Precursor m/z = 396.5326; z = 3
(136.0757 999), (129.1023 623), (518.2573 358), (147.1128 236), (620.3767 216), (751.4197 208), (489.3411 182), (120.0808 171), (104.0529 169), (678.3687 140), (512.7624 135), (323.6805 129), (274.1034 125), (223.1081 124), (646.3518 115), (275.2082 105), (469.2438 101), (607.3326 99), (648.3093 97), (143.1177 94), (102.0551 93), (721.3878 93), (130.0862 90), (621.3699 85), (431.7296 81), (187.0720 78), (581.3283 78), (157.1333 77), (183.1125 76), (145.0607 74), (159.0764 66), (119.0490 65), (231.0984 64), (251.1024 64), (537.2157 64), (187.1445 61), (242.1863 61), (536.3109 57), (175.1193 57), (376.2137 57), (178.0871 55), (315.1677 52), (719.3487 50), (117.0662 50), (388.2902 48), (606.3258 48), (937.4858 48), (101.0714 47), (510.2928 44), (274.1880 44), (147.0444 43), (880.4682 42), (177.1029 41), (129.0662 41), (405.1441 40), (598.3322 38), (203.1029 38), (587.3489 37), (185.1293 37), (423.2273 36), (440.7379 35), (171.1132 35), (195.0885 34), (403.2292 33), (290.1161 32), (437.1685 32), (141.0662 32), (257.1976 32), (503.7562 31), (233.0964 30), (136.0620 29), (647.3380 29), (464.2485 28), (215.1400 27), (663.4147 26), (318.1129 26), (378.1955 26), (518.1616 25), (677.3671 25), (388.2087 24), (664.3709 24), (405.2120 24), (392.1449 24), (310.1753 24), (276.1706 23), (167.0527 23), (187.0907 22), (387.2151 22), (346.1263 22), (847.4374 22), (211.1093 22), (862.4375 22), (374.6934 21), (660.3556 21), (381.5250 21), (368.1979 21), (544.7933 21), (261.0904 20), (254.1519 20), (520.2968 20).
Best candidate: YSGEMMTLKK (prob. 99%)
Monoisotopic mass: 1186.5726 Da
Mass error: +2.8 ppm
Backbone bonds with an ion: 9 of 9
Observed mass: 1186.576 Da
Peak assignments:
102.0551 → immonium E
104.0529 → immonium M
129.1023 → y1-H2O
130.0862 → y1-NH3
136.0757 → immonium Y
147.1128 → y1
223.1081 → a2
233.0964 → b2-H2O
251.1024 → b2
257.1976 → y2-H2O
274.1034 → internal SGE
275.2082 → y2
290.1161 → b3-H2O
318.1129 → internal GEM
376.2137 → y6^2
388.2902 → y3
405.1441 → internal SGEM
431.7296 → y7-H2O^2
437.1685 → b4
440.7379 → y7^2
469.2438 → y8^2
489.3411 → y4
503.7562 → y9-H2O^2
512.7624 → y9^2
620.3767 → y5
751.4197 → y6
880.4682 → y7
937.4858 → y8

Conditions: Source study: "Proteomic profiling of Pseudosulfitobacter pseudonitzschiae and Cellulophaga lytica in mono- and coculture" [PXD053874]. Species in the dataset: Cellulophaga lytica and Pseudosulfitobacter pseudonitzschiae. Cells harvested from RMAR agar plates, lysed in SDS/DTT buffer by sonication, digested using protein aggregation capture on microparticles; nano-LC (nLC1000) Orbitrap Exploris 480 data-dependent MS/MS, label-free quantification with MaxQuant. The proteins had been digested by trypsin. Acquired on Orbitrap Exploris 480 with HCD.